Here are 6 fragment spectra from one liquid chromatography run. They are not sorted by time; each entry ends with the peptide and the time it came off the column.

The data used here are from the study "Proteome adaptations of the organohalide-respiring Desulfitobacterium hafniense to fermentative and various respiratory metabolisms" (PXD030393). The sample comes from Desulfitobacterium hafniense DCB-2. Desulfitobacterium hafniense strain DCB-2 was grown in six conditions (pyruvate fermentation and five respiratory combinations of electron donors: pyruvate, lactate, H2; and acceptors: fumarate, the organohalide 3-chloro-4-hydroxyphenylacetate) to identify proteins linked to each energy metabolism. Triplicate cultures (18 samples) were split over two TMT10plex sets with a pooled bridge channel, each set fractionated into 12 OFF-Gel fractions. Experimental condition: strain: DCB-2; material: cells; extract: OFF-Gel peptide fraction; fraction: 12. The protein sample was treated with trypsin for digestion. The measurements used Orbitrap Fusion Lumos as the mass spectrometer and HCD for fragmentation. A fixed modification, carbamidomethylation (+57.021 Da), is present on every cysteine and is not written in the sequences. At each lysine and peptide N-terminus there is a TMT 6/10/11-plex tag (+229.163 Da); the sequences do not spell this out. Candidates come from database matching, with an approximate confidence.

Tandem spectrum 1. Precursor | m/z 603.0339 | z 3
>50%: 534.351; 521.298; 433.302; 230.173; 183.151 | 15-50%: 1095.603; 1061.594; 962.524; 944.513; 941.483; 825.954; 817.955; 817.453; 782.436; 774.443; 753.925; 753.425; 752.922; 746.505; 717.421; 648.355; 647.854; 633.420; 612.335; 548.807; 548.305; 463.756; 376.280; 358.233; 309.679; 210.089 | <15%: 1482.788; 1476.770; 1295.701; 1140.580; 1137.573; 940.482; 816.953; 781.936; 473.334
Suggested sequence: QYPVGTSVIVTGK
Certainty: 99%
Peak annotations:
| m/z | ion |
|---|---|
| 230.173 | intact tag |
| 358.233 | b1+ |
| 376.280 | y1+ |
| 433.302 | y2+ |
| 521.298 | b2+ |
| 534.351 | y3+ |
| 633.420 | y4+ |
| 717.421 | b4+ |
| 746.505 | y5+ |
| 774.443 | b5+ |
| 944.513 | b7-H2O+ |
| 962.524 | b7+ |
| 1061.594 | b8+ |
tR = 86.5 min

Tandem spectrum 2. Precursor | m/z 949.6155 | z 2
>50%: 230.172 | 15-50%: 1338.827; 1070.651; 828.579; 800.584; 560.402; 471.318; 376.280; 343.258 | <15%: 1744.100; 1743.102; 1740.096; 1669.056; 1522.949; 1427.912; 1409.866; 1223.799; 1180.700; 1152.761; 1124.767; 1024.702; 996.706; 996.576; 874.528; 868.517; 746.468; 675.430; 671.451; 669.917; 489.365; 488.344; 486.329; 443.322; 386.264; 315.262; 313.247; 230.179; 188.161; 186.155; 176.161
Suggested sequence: IQKPVQADALK
Certainty: 99%
Peak annotations:
| m/z | ion |
|---|---|
| 230.172 | intact tag |
| 315.262 | a1+ |
| 343.258 | b1+ |
| 376.280 | y1+ |
| 443.322 | a2+ |
| 471.318 | b2+ |
| 486.329 | int(QK) |
| 489.365 | y2+ |
| 560.402 | y3+ |
| 669.917 | b8++ |
| 675.430 | y4+ |
| 746.468 | y5+ |
| 800.584 | a3+ |
| 828.579 | b3+ |
| 874.528 | y6+ |
| 996.706 | a5+ |
| 1024.702 | b5+ |
| 1070.651 | y8+ |
| 1124.767 | a6+ |
| 1152.761 | b6+ |
| 1223.799 | b7+ |
| 1338.827 | b8+ |
| 1409.866 | b9+ |
| 1427.912 | y9+ |
| 1522.949 | b10+ |
tR = 75.1 min

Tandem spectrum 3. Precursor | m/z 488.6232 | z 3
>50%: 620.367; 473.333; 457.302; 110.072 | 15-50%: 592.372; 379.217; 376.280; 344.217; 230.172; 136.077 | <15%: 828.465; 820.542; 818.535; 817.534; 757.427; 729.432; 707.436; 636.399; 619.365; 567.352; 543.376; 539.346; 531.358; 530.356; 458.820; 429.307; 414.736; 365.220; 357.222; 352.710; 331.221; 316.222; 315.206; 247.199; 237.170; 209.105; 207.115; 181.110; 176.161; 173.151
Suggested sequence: NLYHAYPK
Certainty: 99%
Peak annotations:
| m/z | ion |
|---|---|
| 110.072 | immonium H |
| 136.077 | immonium Y |
| 181.110 | int(HA-CO) |
| 209.105 | int(HA) |
| 230.172 | intact tag |
| 237.170 | y2++ |
| 316.222 | a1+ |
| 344.217 | b1+ |
| 376.280 | y1+ |
| 379.217 | b4++ |
| 414.736 | b5++ |
| 429.307 | a2+ |
| 457.302 | b2+ |
| 473.333 | y2+ |
| 592.372 | a3+ |
| 620.367 | b3+ |
| 636.399 | y3+ |
| 707.436 | y4+ |
| 729.432 | a4+ |
| 757.427 | b4+ |
| 828.465 | b5+ |
tR = 63.7 min

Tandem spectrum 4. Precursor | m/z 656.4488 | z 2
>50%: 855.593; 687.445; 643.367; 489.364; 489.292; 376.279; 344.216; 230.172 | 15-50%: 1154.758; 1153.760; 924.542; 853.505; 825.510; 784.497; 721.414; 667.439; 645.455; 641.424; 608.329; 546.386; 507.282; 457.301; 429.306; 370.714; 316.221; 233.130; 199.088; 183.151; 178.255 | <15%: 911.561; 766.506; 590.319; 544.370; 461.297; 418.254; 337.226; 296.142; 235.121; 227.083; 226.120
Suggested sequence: NLPLVGLK
Certainty: 99%
Peak annotations:
| m/z | ion |
|---|---|
| 230.172 | intact tag |
| 316.221 | a1+ |
| 344.216 | b1+ |
| 376.279 | y1+ |
| 429.306 | a2+ |
| 457.301 | b2+ |
| 489.364 | y2+ |
| 546.386 | y3+ |
| 645.455 | y4+ |
| 667.439 | b4+ |
| 766.506 | b5+ |
| 855.593 | y6+ |
tR = 99.1 min

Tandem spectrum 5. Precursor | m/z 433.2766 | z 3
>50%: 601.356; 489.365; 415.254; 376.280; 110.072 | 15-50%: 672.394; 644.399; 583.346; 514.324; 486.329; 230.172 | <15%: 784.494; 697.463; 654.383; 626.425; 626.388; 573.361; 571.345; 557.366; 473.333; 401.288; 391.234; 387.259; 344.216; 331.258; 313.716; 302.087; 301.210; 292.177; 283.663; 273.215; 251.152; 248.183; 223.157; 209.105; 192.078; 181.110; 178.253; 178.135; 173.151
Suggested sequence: ANVSAHIK
Certainty: 99%
Peak annotations:
| m/z | ion |
|---|---|
| 110.072 | immonium H |
| 181.110 | int(AH-CO) |
| 209.105 | int(AH) |
| 223.157 | int(HI-CO) |
| 230.172 | intact tag |
| 251.152 | int(HI) |
| 273.215 | a1+ |
| 301.210 | b1+ |
| 313.716 | y3++ |
| 376.280 | y1+ |
| 387.259 | a2+ |
| 415.254 | b2+ |
| 486.329 | a3+ |
| 489.365 | y2+ |
| 514.324 | b3+ |
| 573.361 | a4+ |
| 583.346 | b4-H2O+ |
| 601.356 | b4+ |
| 626.425 | y3+ |
| 644.399 | a5+ |
| 654.383 | b5-H2O+ |
| 672.394 | b5+ |
| 697.463 | y4+ |
| 784.494 | y5+ |
tR = 57.6 min

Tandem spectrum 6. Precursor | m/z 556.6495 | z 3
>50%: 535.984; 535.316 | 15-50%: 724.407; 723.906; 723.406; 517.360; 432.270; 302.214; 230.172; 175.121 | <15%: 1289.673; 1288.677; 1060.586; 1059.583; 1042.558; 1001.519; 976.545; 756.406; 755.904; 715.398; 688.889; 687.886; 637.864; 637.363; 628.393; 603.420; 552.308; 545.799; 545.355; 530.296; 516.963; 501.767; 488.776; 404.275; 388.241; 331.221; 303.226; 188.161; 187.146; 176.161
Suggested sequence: TTIM[Oxidation]GGSGDKAR
Certainty: 99%
Peak annotations:
| m/z | ion |
|---|---|
| 175.121 | y1+ |
| 230.172 | intact tag |
| 302.214 | y3++ |
| 303.226 | a1+ |
| 331.221 | b1+ |
| 388.241 | y5++ |
| 404.275 | a2+ |
| 432.270 | b2+ |
| 488.776 | y8++ |
| 517.360 | a3+ |
| 535.316 | precursor-CH4SO+++ |
| 545.355 | b3+ |
| 603.420 | y3+ |
| 628.393 | b4-CH4SO+ |
| 976.545 | y8+ |
| 1001.519 | b9-CH4SO+ |
| 1059.583 | y9-CH4SO+ |
| 1060.586 | y9-CH4SO+ M+1 |
tR = 49.3 min